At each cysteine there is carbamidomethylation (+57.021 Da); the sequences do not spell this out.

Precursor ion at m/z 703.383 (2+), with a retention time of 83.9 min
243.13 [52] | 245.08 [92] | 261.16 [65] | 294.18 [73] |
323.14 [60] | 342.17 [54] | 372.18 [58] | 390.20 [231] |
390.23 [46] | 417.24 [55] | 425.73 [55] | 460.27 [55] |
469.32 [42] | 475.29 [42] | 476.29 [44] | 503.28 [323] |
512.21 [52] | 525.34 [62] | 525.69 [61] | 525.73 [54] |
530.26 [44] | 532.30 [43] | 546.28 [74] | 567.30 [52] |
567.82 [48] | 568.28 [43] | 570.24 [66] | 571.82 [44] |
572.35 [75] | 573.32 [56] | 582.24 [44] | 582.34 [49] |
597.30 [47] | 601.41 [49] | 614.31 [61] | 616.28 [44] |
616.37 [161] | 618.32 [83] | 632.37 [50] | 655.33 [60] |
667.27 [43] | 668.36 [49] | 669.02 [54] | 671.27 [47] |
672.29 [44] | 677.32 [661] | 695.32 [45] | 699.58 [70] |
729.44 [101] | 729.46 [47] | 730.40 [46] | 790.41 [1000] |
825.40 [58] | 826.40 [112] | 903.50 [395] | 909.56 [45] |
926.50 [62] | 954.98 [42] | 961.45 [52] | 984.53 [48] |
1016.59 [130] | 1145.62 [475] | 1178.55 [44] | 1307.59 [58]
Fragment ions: 417.24 y3 +EIR, 546.28 y4 +E, 677.32 y5 +M, 790.41 y6 +L, 903.50 y7 +I, 1016.59 y8 +L, 1145.62 y9 +E, 573.32 y9^2, 261.16 b2 +LF, 390.20 b3 +E, 503.28 b4 +L, 616.37 b5 +I, 729.46 b6 +L, 475.29 a4, 243.13 internal EL
Likeliest peptide: LFELILMEEIR
Match probability: 0.99
Runners-up: none in contention
Monoisotopic mass: 1404.7687 Da
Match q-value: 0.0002

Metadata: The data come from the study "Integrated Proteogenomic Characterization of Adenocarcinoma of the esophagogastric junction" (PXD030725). Species of origin: Homo sapiens. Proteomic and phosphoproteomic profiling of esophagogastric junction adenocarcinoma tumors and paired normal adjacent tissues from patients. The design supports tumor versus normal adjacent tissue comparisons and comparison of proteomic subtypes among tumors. Sample details: material: esophagogastric junction tissue. Digestion: trypsin. Instrument of acquisition: autoflex.